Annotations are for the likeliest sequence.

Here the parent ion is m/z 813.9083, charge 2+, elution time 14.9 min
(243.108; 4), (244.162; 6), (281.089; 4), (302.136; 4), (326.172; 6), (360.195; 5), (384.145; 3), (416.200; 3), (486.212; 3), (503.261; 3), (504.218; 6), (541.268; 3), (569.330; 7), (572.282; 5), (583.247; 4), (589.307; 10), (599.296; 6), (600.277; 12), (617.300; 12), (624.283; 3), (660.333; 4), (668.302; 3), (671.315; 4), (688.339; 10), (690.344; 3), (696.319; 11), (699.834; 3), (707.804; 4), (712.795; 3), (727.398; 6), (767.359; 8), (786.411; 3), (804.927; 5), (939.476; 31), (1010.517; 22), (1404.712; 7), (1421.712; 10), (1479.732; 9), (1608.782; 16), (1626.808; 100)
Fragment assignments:
| m/z | ion |
|---|---|
| 1626.808 | parent |
| 939.476 | y9 |
| 1010.517 | y10 |
| 600.277 | b6-NH3 |
| 617.300 | b6 |
| 688.339 | b7 |
| 589.307 | a6 |
| 1479.732 | y15 |
| 569.330 | y5 |
| 1404.712 | y14-H2O |
| 504.218 | b5 |
| 244.162 | y2 |
| 727.398 | y7 |
| 326.172 | int PID |
| 599.296 | b6-H2O |
| 671.315 | b7-NH3 |
| 486.212 | b5-H2O |
ID: FGQNGIAPDGTPIDPK
Match probability: 90%
Not ruled out: none
Formula: C72H111N19O24 | Cleavages seen: 7 of 15 | Taxon: Saccharomyces cerevisiae | Stretches of unproven order: G2-G5, P8-D9, G10-T11, P12-D14, P15-K16

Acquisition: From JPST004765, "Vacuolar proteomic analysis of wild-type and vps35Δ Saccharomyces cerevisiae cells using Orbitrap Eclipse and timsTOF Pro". Species of origin: Saccharomyces cerevisiae. Sample details: strain: BY4741; material: isolated vacuoles; genotype: wild type; time: stationary phase. The peptides result from digestion with trypsin.